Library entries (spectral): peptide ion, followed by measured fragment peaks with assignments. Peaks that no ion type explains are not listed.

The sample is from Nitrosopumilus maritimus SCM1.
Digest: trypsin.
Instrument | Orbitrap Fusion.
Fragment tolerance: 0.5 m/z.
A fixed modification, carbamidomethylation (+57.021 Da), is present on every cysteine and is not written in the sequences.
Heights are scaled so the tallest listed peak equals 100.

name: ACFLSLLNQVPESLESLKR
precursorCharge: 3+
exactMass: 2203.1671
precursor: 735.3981
msms:
- {x: 1058.7, rel: 100.0, assignment: "y9"}
- {x: 1059.6, rel: 55.0, assignment: "y9 iso1"}
- {x: 232.1, rel: 26.6, assignment: "b2"}
- {x: 379.2, rel: 15.4, assignment: "b3"}
- {x: 857.0, rel: 13.1, assignment: "y15++"}
- {x: 529.9, rel: 13.0, assignment: "y9++"}
- {x: 1157.7, rel: 11.6, assignment: "y10"}
- {x: 987.1, rel: 10.9, assignment: "y17++"}
- {x: 215.0, rel: 9.6, assignment: "b2-NH3"}
- {x: 1158.7, rel: 7.9, assignment: "y10 iso1"}
- {x: 204.1, rel: 7.8, assignment: "a2"}
- {x: 913.6, rel: 6.9, assignment: "y16++"}
- {x: 700.4, rel: 6.1, assignment: "y12++"}
- {x: 757.0, rel: 6.0, assignment: "y13++"}
- {x: 1399.8, rel: 6.0, assignment: "y12"}
- {x: 1285.7, rel: 5.6, assignment: "y11"}
- {x: 632.4, rel: 5.0, assignment: "y5"}
- {x: 1400.8, rel: 5.0, assignment: "y12 iso1"}
- {x: 961.6, rel: 4.5, assignment: "y8"}
- {x: 492.3, rel: 4.2, assignment: "b4"}
- {x: 832.5, rel: 4.2, assignment: "y7"}
- {x: 561.3, rel: 4.1, assignment: "b5-H2O"}
- {x: 380.2, rel: 3.9, assignment: "b3 iso1"}
Est. probability: 99%

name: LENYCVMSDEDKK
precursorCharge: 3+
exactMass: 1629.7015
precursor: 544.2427
msms:
- {x: 852.4, rel: 100.0, assignment: "y7"}
- {x: 721.3, rel: 78.7, assignment: "y6"}
- {x: 215.1, rel: 78.6, assignment: "a2"}
- {x: 722.4, rel: 42.1, assignment: "y6 iso1"}
- {x: 1111.5, rel: 35.1, assignment: "y9"}
- {x: 275.2, rel: 32.5, assignment: "y2"}
- {x: 637.9, rel: 32.4, assignment: "y10++"}
- {x: 951.5, rel: 27.2, assignment: "y8"}
- {x: 243.2, rel: 25.8, assignment: "b2"}
- {x: 694.8, rel: 25.1, assignment: "y11++"}
- {x: 853.4, rel: 24.8, assignment: "y7 iso1"}
- {x: 759.3, rel: 22.2, assignment: "y12++"}
- {x: 136.1, rel: 17.8, assignment: "imm(Y)"}
- {x: 634.3, rel: 17.7, assignment: "y5"}
- {x: 680.4, rel: 16.9, assignment: "b5"}
- {x: 519.3, rel: 15.5, assignment: "y4"}
- {x: 225.1, rel: 13.0, assignment: "b2-H2O"}
- {x: 952.5, rel: 12.6, assignment: "y8 iso1"}
- {x: 556.2, rel: 11.7, assignment: "y9++"}
- {x: 357.2, rel: 10.2, assignment: "b3"}
- {x: 372.3, rel: 10.2, assignment: "y3-H2O"}
- {x: 147.1, rel: 8.7, assignment: "y1"}
- {x: 663.2, rel: 8.5, assignment: "b5-NH3"}
Est. probability: 99%

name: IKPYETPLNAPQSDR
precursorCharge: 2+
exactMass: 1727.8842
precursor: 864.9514
msms:
- {x: 744.4, rel: 100.0, assignment: "y13++"}
- {x: 997.6, rel: 77.2, assignment: "y9"}
- {x: 1487.8, rel: 46.1, assignment: "y13"}
- {x: 1098.6, rel: 45.5, assignment: "y10"}
- {x: 673.3, rel: 30.6, assignment: "y6"}
- {x: 1488.8, rel: 28.4, assignment: "y13 iso1"}
- {x: 602.3, rel: 27.7, assignment: "y5"}
- {x: 998.6, rel: 27.1, assignment: "y9 iso1"}
- {x: 1099.7, rel: 11.9, assignment: "y10 iso1"}
- {x: 1227.6, rel: 11.6, assignment: "y11"}
- {x: 808.4, rel: 11.6, assignment: "y14++"}
- {x: 829.4, rel: 11.3, assignment: "b7"}
- {x: 502.3, rel: 11.0, assignment: "b4"}
- {x: 1390.8, rel: 10.9, assignment: "y12"}
- {x: 175.2, rel: 10.5, assignment: "y1"}
- {x: 603.3, rel: 9.5, assignment: "y5 iso1"}
- {x: 856.0, rel: 9.1, assignment: "precursor-H2O++"}
Est. probability: 99%